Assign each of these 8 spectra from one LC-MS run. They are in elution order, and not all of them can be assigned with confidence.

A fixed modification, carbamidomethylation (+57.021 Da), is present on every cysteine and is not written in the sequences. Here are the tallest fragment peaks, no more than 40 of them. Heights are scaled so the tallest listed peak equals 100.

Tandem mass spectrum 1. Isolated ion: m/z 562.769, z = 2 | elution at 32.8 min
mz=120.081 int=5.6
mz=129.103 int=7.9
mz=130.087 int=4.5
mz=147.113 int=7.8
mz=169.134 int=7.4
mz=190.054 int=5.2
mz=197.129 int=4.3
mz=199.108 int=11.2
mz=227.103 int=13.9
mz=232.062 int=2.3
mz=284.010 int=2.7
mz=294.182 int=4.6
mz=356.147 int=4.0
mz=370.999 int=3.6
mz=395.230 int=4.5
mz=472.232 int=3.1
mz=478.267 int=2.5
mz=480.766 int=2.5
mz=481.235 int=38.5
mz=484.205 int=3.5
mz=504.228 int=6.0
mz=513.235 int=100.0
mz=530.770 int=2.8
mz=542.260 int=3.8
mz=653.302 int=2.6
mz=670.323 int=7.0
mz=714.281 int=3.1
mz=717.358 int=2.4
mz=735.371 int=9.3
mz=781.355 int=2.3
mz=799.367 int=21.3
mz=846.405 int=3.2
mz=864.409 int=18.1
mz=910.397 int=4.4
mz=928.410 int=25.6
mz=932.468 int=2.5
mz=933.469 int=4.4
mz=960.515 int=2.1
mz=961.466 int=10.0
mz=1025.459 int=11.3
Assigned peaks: {"147.11": "y(1) +K", "294.18": "y(2) +F", "395.23": "y(3) +T", "542.26": "y(4) +M[Oxidation]", "670.32": "y(5) +Q", "799.37": "y(6) +E", "928.41": "y(7) +E", "1025.46": "y(8) +P", "513.24": "y(8)++", "197.13": "b(2) +VP", "129.10": "y(1)-H2O", "130.09": "y(1)-NH3", "478.27": "y(4)-CH4SO", "653.30": "y(5)-NH3", "735.37": "y(6)-CH4SO", "781.36": "y(6)-H2O", "864.41": "y(7)-CH4SO", "910.40": "y(7)-H2O", "961.47": "y(8)-CH4SO", "481.24": "y(8)-CH4SO++", "504.23": "y(8)-H2O++", "169.13": "a(2)", "530.77": "p-CH4SO++", "199.11": "int. PE-CO", "227.10": "int. PE", "356.15": "int. PEE", "484.21": "int. PEEQ", "120.08": "Imm-F"}
Potential peptides:
#1 VPEEQM[Oxidation]TFK | firm, 99%

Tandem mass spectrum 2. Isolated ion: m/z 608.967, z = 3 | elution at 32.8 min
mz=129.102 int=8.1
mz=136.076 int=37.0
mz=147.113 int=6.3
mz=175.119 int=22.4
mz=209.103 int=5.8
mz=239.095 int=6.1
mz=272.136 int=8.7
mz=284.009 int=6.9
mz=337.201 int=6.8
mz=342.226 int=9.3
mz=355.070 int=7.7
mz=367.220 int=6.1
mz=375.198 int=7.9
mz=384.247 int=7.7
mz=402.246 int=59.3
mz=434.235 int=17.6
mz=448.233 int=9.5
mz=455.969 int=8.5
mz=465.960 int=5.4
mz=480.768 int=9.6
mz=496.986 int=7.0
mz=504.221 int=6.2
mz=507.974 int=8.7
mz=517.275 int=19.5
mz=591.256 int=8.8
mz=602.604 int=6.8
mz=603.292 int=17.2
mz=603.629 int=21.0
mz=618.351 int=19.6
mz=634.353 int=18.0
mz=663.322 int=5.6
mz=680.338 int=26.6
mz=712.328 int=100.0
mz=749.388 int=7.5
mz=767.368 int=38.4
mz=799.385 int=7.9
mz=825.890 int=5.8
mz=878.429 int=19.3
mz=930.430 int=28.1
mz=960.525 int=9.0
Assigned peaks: {"175.12": "y(1) +R", "402.25": "y(3) +IN", "517.28": "y(4) +D", "680.34": "y(5) +Y", "767.37": "y(6) +S", "930.43": "y(7) +Y", "799.39": "y(13)++", "384.25": "b(3) +ARR", "448.23": "b(8)++", "712.33": "b(12)++", "825.89": "b(14)++ +IN", "272.14": "y(2)-NH3", "367.22": "b(3)-NH3", "618.35": "b(6)-NH3", "749.39": "b(7)-NH3", "375.20": "b(7)-NH3++", "878.43": "b(8)-NH3", "603.29": "p-NH3+++", "136.08": "Imm-Y", "603.63": "p-NH3+++ isotope"}
Potential peptides:
#1 ARRPPGMEYSYDINR | firm, 99%

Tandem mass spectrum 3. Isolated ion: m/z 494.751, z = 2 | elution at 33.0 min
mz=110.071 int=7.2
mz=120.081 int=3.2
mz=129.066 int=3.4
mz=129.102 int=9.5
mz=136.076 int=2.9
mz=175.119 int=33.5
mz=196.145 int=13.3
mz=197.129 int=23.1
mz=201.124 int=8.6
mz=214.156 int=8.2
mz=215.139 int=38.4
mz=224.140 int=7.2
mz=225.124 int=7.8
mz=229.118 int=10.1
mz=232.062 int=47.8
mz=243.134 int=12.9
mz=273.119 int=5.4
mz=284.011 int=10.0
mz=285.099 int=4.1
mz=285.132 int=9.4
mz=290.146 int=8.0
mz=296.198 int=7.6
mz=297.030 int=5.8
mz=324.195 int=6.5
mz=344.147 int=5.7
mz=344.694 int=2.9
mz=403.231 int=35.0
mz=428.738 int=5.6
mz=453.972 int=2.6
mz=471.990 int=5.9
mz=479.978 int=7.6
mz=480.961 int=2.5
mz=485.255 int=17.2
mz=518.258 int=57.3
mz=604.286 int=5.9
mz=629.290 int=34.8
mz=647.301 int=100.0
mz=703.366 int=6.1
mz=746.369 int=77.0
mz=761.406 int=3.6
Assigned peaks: {"175.12": "y(1) +R", "290.15": "y(2) +D", "403.23": "y(3) +L", "518.26": "y(4) +D", "647.30": "y(5) +E", "746.37": "y(6) +V", "243.13": "b(2) +Q[Deamidated]L", "273.12": "y(2)-NH3", "629.29": "y(5)-H2O", "225.12": "b(2)-H2O", "324.20": "b(3)-H2O", "215.14": "a(2)", "201.12": "int. VE-CO", "229.12": "int. VE", "344.15": "int. VED"}
Potential peptides:
#1 Q[Deamidated]LVEDLDR | firm, 99%

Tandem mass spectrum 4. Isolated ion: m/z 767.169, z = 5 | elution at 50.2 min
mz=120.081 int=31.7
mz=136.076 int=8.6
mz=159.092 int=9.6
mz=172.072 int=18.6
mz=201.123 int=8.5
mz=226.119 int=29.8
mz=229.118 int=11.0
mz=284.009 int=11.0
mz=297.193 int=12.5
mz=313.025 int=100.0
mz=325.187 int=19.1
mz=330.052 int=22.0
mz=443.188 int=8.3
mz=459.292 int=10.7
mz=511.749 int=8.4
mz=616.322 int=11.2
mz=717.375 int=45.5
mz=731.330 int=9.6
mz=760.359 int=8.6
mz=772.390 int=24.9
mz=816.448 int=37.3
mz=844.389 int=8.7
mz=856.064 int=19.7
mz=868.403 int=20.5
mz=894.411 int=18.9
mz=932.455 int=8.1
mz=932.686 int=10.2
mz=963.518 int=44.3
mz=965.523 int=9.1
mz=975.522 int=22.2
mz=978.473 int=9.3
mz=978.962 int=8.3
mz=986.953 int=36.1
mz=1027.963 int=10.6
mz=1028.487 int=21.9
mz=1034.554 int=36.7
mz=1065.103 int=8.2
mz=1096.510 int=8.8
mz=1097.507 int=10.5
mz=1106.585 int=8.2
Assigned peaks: {"459.29": "y(4)", "717.38": "y(6) +EE", "816.45": "y(7) +V", "963.52": "y(8) +F", "1034.55": "y(9) +A", "1027.96": "y(18)++", "1096.51": "y(19)++ +H", "731.33": "y(19)+++", "1028.49": "y(27)+++", "172.07": "b(2) +NG", "511.75": "b(9)-NH3++", "325.19": "int. PLN", "120.08": "Imm-F", "136.08": "Imm-Y", "159.09": "Imm-W"}
Potential peptides:
#1 NGSFWRPPPLNPYLHGMSEEQETEAFVEEPSKK picked at isotope +1 | good, 85%

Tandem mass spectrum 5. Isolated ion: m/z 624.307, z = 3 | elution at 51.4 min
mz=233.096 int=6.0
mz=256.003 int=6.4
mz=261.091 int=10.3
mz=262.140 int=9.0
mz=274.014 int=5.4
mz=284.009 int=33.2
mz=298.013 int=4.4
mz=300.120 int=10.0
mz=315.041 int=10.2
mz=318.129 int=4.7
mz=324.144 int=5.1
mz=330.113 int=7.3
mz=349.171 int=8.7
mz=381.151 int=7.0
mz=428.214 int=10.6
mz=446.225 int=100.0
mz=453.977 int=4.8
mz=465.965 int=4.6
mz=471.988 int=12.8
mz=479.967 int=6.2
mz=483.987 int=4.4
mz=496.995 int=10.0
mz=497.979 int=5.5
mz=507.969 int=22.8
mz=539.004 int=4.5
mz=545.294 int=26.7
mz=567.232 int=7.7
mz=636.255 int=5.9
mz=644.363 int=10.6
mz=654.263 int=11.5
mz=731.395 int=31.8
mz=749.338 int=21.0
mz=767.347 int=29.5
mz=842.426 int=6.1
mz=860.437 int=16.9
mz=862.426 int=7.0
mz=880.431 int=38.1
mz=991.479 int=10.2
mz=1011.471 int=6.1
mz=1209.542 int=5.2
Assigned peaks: {"262.14": "y(2) +DK", "349.17": "y(3) +S", "446.23": "y(4) +P", "545.29": "y(5) +V", "644.36": "y(6) +V", "731.40": "y(7) +S", "860.44": "y(8) +E", "991.48": "y(9) +M", "381.15": "b(3) +N[Deamidated]QH", "567.23": "b(4) +W", "654.26": "b(5) +S", "767.35": "b(6) +L", "880.43": "b(7) +I", "1011.47": "b(8) +M", "428.21": "y(4)-H2O", "842.43": "y(8)-H2O", "636.26": "b(5)-H2O", "749.34": "b(6)-H2O", "862.43": "b(7)-H2O", "1209.54": "b(10)-H2O", "233.10": "int. ME-CO", "261.09": "int. ME", "300.12": "int. PSD", "324.14": "int. HW"}
Potential peptides:
#1 N[Deamidated]QHWSLIMESVVPSDK | good, 90%
#2 NQ[Deamidated]HWSLIMESVVPSDK | speculative, 10%

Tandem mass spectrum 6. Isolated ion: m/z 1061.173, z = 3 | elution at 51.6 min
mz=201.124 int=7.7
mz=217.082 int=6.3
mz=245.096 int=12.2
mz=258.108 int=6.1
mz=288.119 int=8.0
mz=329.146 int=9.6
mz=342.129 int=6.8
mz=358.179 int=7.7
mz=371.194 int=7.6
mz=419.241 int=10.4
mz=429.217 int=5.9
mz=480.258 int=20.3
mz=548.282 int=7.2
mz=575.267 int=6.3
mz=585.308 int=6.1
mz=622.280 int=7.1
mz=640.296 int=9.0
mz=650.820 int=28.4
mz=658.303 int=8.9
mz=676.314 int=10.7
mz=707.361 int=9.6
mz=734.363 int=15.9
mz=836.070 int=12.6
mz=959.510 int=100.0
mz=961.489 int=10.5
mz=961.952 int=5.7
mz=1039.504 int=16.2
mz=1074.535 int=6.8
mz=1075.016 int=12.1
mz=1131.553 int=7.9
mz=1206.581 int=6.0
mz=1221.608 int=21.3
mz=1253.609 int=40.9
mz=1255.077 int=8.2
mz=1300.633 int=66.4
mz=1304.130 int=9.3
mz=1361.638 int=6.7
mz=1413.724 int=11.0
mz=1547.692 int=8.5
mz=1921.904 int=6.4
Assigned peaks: {"419.24": "y(3) +FPR", "548.28": "y(4) +E", "734.36": "y(5) +W", "959.51": "y(7) +PK", "480.26": "y(7)++", "1074.54": "y(8) +D", "1300.63": "y(10) +PE", "650.82": "y(10)++", "1413.72": "y(11) +L", "707.36": "y(11)++", "1921.90": "y(15)", "1039.50": "y(17)++ +GV", "1075.02": "y(18)++ +A", "1131.55": "y(19)++ +L", "1253.61": "y(21)++ +PM[Oxidation]", "1304.13": "y(22)++ +T", "1361.64": "y(23)++ +D", "201.12": "b(2) +LS", "575.27": "b(6)", "676.31": "b(7) +T", "1221.61": "y(21)-CH4SO++", "371.19": "b(4)-H2O", "658.30": "b(7)-H2O", "217.08": "int. DT", "245.10": "int. PM[Oxidation]", "288.12": "int. TAD", "342.13": "int. PED", "358.18": "int. PM[Oxidation]L", "429.22": "int. PM[Oxidation]LA", "585.31": "int. PM[Oxidation]LAGV"}
Potential peptides:
#1 LSSTADTPM[Oxidation]LAGVSEYELPEDPKWEFPR | firm, 99%

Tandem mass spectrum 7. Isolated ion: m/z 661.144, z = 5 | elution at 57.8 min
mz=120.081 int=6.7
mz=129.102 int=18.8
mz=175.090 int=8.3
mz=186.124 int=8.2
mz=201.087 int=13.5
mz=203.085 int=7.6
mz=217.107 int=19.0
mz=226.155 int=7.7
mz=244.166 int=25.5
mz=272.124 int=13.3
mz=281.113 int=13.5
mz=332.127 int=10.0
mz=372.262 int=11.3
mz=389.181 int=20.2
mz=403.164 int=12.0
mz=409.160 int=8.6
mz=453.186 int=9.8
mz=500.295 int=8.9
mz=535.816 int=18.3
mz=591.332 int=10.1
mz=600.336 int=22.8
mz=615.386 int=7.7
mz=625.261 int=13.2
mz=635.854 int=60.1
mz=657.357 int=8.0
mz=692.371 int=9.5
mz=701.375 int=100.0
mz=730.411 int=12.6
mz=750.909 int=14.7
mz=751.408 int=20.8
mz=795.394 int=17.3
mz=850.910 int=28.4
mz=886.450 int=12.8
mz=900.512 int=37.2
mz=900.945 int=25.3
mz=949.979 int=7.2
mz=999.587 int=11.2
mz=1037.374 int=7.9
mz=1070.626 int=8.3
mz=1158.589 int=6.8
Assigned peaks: {"244.17": "y(2) +PK", "372.26": "y(3) +K", "615.39": "y(5) +KD", "730.41": "y(6) +D", "900.51": "y(8) +GI", "999.59": "y(9) +V", "500.30": "y(9)++", "1070.63": "y(10) +A", "535.82": "y(10)++", "600.34": "y(11)++ +E", "635.85": "y(12)++ +A", "701.38": "y(13)++ +M", "750.91": "y(14)++ +V", "129.10": "y(1)-H2O", "226.16": "y(2)-H2O", "591.33": "y(11)-H2O++", "692.37": "y(13)-H2O++", "657.36": "p-H2O^5", "175.09": "int. MA-CO", "186.12": "int. GK", "201.09": "int. AE", "203.09": "int. MA", "272.12": "int. AEA", "332.13": "int. MAE", "403.16": "int. MAEA", "120.08": "Imm-F", "751.41": "y(14)++ isotope"}
Potential peptides:
#1 DKLTLGKPLGEGCFGQVVMAEAVGIDKDKPK picked at isotope +1 | tentative, 55%
#2 DKLTLGKPLGEGCFGQ[Deamidated]VVMAEAVGIDKDKPK | speculative, 35%

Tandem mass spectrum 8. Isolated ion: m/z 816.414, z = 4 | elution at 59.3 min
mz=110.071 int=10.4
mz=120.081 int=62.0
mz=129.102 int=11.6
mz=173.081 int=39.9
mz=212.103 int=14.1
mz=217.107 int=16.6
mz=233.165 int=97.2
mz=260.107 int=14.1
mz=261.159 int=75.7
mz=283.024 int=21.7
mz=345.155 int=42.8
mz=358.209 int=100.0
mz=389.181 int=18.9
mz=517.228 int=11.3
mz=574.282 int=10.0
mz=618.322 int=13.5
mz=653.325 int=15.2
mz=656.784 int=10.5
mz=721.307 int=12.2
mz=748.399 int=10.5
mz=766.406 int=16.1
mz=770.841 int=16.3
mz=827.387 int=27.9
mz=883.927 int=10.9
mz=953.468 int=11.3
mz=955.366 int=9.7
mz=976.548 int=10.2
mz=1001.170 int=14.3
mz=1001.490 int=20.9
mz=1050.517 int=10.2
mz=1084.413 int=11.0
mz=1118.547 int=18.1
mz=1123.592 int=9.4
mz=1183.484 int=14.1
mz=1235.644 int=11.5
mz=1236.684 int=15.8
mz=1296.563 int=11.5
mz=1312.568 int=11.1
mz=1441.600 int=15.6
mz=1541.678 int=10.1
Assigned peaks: {"358.21": "y(3) +PNK", "574.28": "y(5) +TD", "953.47": "y(8) +HLE", "1312.57": "y(11) +DED", "656.78": "y(11)++", "1441.60": "y(12) +E", "721.31": "y(12)++", "770.84": "y(13)++ +V", "827.39": "y(14)++ +L", "883.93": "y(15)++ +L", "1118.55": "y(19)++", "261.16": "b(2) +LF", "1236.68": "b(11)", "748.40": "b(13)++ +MQ", "1001.17": "b(26)+++", "129.10": "y(1)-H2O", "233.17": "a(2)", "212.10": "int. PN", "260.11": "int. MQ", "110.07": "Imm-H", "120.08": "Imm-F"}
Potential peptides:
#1 LFLTATLHEPIMQLLVEDEDHLETDPNK picked at isotope +1 | good, 90%

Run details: Species sampled: Homo sapiens. Protein digestion was performed with trypsin. Dissociation method: HCD.